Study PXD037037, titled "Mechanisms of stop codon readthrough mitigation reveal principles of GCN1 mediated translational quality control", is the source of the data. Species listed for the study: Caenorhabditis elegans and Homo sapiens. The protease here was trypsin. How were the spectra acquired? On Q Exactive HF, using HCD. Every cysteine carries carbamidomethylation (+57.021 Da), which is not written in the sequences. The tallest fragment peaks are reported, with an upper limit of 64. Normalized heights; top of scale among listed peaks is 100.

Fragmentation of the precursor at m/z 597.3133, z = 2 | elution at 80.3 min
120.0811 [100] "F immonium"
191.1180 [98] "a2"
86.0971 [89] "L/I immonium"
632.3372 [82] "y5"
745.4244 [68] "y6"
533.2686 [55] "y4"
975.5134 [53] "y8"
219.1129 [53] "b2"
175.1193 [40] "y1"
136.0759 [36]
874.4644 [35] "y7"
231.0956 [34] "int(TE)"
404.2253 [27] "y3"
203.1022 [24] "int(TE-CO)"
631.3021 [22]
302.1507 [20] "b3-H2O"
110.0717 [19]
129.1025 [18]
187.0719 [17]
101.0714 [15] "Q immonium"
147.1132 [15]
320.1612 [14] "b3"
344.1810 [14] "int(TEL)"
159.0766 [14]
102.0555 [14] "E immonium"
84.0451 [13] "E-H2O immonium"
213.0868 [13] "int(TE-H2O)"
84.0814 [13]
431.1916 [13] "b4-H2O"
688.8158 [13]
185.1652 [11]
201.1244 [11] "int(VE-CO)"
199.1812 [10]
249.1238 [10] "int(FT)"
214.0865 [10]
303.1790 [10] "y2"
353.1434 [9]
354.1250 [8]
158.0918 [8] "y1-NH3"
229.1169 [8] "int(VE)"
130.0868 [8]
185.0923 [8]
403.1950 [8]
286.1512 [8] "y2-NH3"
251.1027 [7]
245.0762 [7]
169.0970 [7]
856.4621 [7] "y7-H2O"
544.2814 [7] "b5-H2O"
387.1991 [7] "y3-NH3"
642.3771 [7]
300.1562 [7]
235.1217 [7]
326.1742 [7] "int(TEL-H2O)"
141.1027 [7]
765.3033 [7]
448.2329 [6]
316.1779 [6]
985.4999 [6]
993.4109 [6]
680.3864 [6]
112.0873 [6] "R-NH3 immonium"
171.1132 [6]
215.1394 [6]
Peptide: AFTELVETQR
Confidence: 99%
PTMs: none | Explained intensity: 74% | Backbone bonds with an ion: 8 of 9 | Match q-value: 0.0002 | Order not shown by the fragments: A1-F2